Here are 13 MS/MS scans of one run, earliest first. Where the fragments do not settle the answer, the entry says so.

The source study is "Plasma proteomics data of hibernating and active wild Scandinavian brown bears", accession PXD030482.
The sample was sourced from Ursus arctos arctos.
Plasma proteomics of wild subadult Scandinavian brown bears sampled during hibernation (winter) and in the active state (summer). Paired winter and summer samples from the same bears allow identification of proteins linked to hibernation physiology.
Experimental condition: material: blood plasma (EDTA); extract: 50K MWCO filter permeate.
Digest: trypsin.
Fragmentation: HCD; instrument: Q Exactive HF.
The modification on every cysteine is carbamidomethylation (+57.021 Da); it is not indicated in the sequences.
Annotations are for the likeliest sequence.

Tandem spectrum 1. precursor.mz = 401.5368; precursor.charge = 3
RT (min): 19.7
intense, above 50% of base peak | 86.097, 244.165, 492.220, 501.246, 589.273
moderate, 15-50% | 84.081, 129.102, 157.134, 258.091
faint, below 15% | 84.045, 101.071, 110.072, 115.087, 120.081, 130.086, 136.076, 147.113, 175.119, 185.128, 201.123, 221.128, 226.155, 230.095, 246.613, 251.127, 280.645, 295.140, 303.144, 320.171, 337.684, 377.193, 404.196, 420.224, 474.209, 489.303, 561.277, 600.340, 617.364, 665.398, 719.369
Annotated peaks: 84.081 -> imm(K-NH3) | 86.097 -> imm(L/I) | 129.102 -> y1-H2O | 130.086 -> y1-NH3 | 136.076 -> imm(Y) | 147.113 -> y1 | 226.155 -> y2-H2O | 230.095 -> PC-CO internal | 244.165 -> y2 | 246.613 -> b4++ | 251.127 -> y4++ | 258.091 -> PC internal | 295.140 -> b5++ | 303.144 -> b2-NH3 | 320.171 -> b2 | 377.193 -> b3 | 404.196 -> y3 | 474.209 -> b4-H2O | 492.220 -> b4 | 501.246 -> y4 | 561.277 -> a5 | 589.273 -> b5
Top hit: YRGDPIPCPK [confident, 99%]
Modifications: only the fixed ones
Precursor neutral mass: 1201.589 Da

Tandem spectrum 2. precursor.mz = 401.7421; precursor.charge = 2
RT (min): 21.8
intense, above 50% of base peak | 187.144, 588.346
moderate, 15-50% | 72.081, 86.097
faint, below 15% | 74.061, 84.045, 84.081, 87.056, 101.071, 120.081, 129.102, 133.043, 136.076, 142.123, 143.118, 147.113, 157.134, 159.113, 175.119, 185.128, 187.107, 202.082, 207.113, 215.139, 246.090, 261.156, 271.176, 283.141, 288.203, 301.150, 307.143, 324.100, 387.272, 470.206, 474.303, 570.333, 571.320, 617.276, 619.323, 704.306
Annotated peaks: 72.081 -> imm(V) | 74.061 -> a1 | 86.097 -> imm(L/I) | 87.056 -> imm(N) | 159.113 -> SV-CO internal | 175.119 -> y1 | 187.107 -> SV internal | 187.144 -> a2 | 202.082 -> NS internal | 215.139 -> b2 | 271.176 -> y2-NH3 | 283.141 -> NSV-H2O internal | 288.203 -> y2 | 301.150 -> NSV internal | 387.272 -> y3 | 474.303 -> y4 | 570.333 -> y5-H2O | 571.320 -> y5-NH3 | 588.346 -> y5
Top hit: TINSVLR [confident, 99%]
Modifications: none
Precursor neutral mass: 801.470 Da

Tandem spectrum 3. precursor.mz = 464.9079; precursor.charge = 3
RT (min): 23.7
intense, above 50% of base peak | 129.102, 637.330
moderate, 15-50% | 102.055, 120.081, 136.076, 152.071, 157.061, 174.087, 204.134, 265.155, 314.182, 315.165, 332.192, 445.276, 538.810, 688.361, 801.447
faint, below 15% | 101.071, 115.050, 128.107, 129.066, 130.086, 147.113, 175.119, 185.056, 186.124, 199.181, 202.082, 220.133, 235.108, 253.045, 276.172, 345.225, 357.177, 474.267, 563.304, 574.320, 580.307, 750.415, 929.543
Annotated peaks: 101.071 -> imm(Q) | 102.055 -> imm(E) | 120.081 -> imm(F) | 129.102 -> y1-H2O | 130.086 -> y1-NH3 | 147.113 -> y1 | 174.087 -> a2 | 185.056 -> b2-NH3 | 186.124 -> y2-H2O | 202.082 -> b2 | 204.134 -> y2 | 276.172 -> FK internal | 314.182 -> y3-H2O | 315.165 -> y3-NH3 | 332.192 -> y3 | 357.177 -> LNE internal | 445.276 -> y4 | 538.810 -> y9++ | 574.320 -> y5 | 688.361 -> y6 | 801.447 -> y7 | 929.543 -> y8
Top hit: NSDFKLNELQGK [confident, 99%]
Modifications: none
Precursor neutral mass: 1391.702 Da

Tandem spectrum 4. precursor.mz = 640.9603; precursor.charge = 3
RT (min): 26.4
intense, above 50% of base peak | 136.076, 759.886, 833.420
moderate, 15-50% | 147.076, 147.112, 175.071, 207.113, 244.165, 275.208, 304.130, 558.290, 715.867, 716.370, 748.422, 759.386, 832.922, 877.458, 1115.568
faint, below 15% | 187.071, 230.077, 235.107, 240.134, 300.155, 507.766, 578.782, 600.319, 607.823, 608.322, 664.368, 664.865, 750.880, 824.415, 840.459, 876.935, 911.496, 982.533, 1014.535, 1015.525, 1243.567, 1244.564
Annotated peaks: 136.076 -> imm(Y) | 147.112 -> y1 | 244.165 -> y2 | 578.782 -> y10++ | 600.319 -> y6
Top hit: YNDVSWHQQYPGMAPK [fairly confident, 90%]
Modifications: none
Precursor neutral mass: 1919.859 Da

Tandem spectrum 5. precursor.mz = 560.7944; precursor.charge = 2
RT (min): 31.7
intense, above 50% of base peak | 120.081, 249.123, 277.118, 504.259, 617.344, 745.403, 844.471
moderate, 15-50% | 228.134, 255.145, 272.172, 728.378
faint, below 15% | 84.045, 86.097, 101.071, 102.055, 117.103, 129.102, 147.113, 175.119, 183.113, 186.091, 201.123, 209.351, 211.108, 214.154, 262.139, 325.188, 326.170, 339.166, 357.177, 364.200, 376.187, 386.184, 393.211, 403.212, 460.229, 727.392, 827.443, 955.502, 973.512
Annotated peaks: 84.045 -> imm(E-H2O) | 86.097 -> imm(L/I) | 101.071 -> imm(Q) | 102.055 -> imm(E) | 120.081 -> imm(F) | 175.119 -> y1 | 228.134 -> VQ internal | 249.123 -> a2 | 255.145 -> y2-NH3 | 272.172 -> y2 | 277.118 -> b2 | 339.166 -> EVQ-H2O internal | 357.177 -> EVQ internal | 364.200 -> y6-H2O++ | 376.187 -> b3 | 386.184 -> y3-NH3 | 403.212 -> y3 | 504.259 -> y4 | 617.344 -> y5 | 727.392 -> y6-H2O | 728.378 -> y6-NH3 | 745.403 -> y6 | 827.443 -> y7-NH3 | 844.471 -> y7 | 955.502 -> y8-H2O | 973.512 -> y8
Top hit: FEVQITMPR [confident, 99%]
Modifications: none
Precursor neutral mass: 1119.574 Da

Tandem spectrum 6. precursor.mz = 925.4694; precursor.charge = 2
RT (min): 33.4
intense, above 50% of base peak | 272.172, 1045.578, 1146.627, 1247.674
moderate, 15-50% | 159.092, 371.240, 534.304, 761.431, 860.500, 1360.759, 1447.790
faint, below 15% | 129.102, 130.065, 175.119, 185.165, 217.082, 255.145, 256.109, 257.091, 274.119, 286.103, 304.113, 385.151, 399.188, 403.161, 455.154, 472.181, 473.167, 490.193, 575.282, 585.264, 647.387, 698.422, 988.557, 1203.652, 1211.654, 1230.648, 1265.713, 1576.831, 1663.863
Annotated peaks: 159.092 -> imm(W) | 175.119 -> y1 | 217.082 -> SE internal | 255.145 -> y2-NH3 | 256.109 -> b2-H2O | 272.172 -> y2 | 274.119 -> b2 | 286.103 -> SES-H2O internal | 304.113 -> SES internal | 371.240 -> y3 | 385.151 -> b3-H2O | 403.161 -> b3 | 472.181 -> b4-H2O | 490.193 -> b4 | 534.304 -> y4 | 585.264 -> b5-H2O | 647.387 -> y5 | 761.431 -> y6 | 860.500 -> y7 | 988.557 -> y8 | 1045.578 -> y9 | 1146.627 -> y10 | 1230.648 -> y11-NH3 | 1247.674 -> y11 | 1360.759 -> y12 | 1447.790 -> y13 | 1576.831 -> y14 | 1663.863 -> y15
Top hit: WSESLTTGQVNLYVPR [fairly confident, 90%]
Modifications: none
Precursor neutral mass: 1848.924 Da

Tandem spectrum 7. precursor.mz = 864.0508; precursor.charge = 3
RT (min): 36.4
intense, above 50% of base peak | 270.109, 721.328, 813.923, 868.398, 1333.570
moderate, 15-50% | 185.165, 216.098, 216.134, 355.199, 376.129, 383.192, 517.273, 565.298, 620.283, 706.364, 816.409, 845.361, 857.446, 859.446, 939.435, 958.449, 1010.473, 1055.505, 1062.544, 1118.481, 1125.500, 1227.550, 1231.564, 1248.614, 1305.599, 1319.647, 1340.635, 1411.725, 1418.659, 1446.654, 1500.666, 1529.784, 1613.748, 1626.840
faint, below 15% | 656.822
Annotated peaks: no assignments
Top hit: none found
Precursor neutral mass: 2589.131 Da

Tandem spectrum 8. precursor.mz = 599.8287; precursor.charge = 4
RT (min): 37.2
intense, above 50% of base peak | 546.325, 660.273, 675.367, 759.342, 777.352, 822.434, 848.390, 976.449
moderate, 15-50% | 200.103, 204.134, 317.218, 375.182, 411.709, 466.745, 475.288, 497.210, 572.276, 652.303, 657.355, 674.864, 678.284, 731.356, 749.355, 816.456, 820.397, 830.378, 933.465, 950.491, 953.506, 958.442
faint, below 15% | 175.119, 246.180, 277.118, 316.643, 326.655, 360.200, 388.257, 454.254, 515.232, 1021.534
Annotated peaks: 246.180 -> y2 | 326.655 -> b6++ | 411.709 -> b8++ | 652.303 -> b6 | 674.864 -> y13++ | 953.506 -> y9
Top hit: KAEGEHLGILGPQLHADVGDIVK [fairly confident, 90%]
Modifications: none
Precursor neutral mass: 2395.286 Da
Likely co-fragmented peptide: EGGRDYVAQFEASALGK, 3+, precursor 599.96. Ions: 204.134 -> y2 | 317.218 -> y3 | 388.257 -> y4 | 475.288 -> y5 | 546.325 -> y6 | 675.367 -> y7 | 678.284 -> b6 | 777.352 -> b7 | 822.434 -> y8 | 848.390 -> b8 | 950.491 -> y9 | 976.449 -> b9 | 1021.534 -> y10

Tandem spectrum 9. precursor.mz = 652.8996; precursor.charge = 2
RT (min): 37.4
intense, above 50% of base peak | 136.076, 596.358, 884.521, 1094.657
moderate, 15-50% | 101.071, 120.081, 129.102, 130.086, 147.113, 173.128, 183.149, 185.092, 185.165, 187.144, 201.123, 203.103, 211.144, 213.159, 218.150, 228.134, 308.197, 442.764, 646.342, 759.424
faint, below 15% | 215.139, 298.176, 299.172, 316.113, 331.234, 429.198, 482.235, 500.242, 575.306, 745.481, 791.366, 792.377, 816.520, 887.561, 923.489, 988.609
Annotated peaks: 129.102 -> y1-H2O | 130.086 -> y1-NH3 | 147.113 -> y1 | 185.092 -> b2-H2O | 201.123 -> y2-NH3 | 203.103 -> b2 | 218.150 -> y2 | 298.176 -> b3-H2O | 331.234 -> y3 | 745.481 -> y7 | 816.520 -> y8 | 887.561 -> y9 | 988.609 -> y10
Top hit: TTLTAAITTVLAK selected as M+1 [fairly confident, 90%]
Modifications: none
Precursor neutral mass: 1303.785 Da (M+1 peak)

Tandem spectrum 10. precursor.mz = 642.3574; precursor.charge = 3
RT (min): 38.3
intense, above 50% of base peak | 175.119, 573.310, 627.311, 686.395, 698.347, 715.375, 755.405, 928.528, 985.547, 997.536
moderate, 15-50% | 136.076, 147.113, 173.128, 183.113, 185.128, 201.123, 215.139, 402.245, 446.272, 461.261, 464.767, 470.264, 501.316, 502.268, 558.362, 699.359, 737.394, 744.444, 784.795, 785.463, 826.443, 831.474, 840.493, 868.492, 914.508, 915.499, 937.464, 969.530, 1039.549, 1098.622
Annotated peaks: 147.113 -> y1 | 464.767 -> y8++ | 558.362 -> y5 | 737.394 -> b6-H2O | 744.444 -> y6 | 755.405 -> b6 | 831.474 -> y7 | 840.493 -> a7 | 868.492 -> b7 | 928.528 -> y8 | 997.536 -> b8
Top hit: ENRLEILEPSWLQGLK [fairly confident, 90%]
Modifications: none
Precursor neutral mass: 1924.050 Da

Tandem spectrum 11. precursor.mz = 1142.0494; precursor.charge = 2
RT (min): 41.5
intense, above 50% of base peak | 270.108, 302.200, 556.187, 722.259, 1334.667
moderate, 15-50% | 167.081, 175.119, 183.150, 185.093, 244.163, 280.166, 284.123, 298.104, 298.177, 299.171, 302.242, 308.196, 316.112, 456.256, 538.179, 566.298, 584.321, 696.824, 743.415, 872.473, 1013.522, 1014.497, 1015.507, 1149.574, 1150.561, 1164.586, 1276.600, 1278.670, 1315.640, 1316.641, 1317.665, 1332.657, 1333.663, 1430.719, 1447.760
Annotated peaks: no assignments
Top hit: not identified
Precursor neutral mass: 2282.084 Da

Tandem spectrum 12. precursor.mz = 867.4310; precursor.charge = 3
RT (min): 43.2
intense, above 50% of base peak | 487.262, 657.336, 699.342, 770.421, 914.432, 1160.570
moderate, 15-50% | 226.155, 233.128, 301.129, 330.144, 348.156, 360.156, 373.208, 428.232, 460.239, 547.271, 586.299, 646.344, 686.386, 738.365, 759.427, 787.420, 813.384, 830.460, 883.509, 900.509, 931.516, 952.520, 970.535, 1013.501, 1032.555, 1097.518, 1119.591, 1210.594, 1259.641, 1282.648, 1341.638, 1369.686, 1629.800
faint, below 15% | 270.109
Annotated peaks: 270.109 -> PDG internal | 360.156 -> PFD internal | 428.232 -> KPAM internal | 487.262 -> y5 | 699.342 -> y7 | 738.365 -> b6 | 813.384 -> y8 | 914.432 -> y9 | 1013.501 -> y10 | 1097.518 -> b9 | 1160.570 -> y11 | 1210.594 -> b10 | 1259.641 -> y12 | 1341.638 -> b11
Top hit: YFKPAMPFDLMVFVTNPDGSPAR [fairly confident, 90%]
Modifications: none
Precursor neutral mass: 2599.271 Da

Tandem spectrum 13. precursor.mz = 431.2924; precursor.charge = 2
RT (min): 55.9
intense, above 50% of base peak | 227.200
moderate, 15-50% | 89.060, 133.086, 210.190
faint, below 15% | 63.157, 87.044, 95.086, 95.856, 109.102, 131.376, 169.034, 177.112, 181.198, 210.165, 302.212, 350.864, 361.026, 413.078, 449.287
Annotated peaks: no assignments
Top hit: not identified
Precursor neutral mass: 860.570 Da